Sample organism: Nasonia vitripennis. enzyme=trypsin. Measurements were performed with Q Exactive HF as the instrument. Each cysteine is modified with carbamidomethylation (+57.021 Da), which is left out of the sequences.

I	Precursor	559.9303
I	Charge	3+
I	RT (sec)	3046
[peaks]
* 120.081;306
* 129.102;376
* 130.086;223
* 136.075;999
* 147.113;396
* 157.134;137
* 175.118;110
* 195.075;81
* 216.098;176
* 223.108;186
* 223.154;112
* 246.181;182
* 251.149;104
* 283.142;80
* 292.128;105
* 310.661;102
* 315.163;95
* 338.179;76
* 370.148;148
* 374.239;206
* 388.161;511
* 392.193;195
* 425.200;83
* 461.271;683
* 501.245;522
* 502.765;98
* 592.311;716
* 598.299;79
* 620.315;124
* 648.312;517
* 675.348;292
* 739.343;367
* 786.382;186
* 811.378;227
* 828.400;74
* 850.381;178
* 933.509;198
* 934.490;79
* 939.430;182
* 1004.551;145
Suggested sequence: SYHIFYQM(ox)MSGAVK [0.95]
Mods: oxidation on M8
Calculated mass: 1676.7691 Da
Measured neutral mass: 1676.769 Da
Residues the ladder does not order: S1-H3, G11-A12
Annotation:
120.081,imm. F
129.102,y1-H2O
130.086,y1-NH3
136.075,imm. Y
147.113,y1
216.098,internal SGA
223.108,a2
223.154,internal HI-CO
246.181,y2
251.149,internal HI
292.128,internal YQ
315.163,internal SGAV
370.148,b3-H2O
374.239,y4
388.161,b3
425.200,y8-H2O 2+
461.271,y5
501.245,b4
592.311,y6
620.315,a5
648.312,b5
675.348,y7-CH4SO
739.343,y7
811.378,b6
850.381,y8-NH3
939.430,b7